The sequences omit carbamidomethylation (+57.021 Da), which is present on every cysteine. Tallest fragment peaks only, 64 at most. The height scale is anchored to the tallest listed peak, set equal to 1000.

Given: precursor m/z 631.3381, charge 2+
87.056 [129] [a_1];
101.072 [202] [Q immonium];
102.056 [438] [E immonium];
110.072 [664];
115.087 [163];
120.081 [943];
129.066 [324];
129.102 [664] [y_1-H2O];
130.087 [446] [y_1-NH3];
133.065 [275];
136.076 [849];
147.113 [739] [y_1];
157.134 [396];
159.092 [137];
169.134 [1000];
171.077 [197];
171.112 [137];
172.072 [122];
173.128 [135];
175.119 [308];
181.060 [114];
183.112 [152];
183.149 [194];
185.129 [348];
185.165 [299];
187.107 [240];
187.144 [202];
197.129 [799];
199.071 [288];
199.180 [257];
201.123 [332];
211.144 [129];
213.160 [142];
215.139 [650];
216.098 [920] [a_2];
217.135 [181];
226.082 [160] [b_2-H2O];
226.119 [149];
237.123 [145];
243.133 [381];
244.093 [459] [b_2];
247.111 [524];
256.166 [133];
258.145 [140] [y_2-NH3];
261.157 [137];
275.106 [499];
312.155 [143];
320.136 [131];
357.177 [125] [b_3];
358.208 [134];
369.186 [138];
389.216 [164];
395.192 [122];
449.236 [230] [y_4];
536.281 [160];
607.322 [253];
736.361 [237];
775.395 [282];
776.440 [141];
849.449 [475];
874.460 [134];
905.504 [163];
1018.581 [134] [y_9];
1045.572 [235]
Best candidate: NELETLLSSQK (near certain, 99%)
Calculated mass: 1260.6561 Da
Mass error: +4.4 ppm
Matched intensity: 24%
Protein: tRNA-dihydrouridine(47) synthase [NAD(P)(+)] (CELE_Y37E11B.5, Q9TYN2)
Protein's organism: Caenorhabditis elegans
Precursor neutral mass: 1260.662 Da
Order not fixed by the main ion series: N1-E2, E4-L7, S8-Q10

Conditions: The study covers Caenorhabditis elegans and Homo sapiens. Enzyme used for proteolysis: trypsin. Mass spectrometer: Q Exactive HF. Fragmentation method: HCD.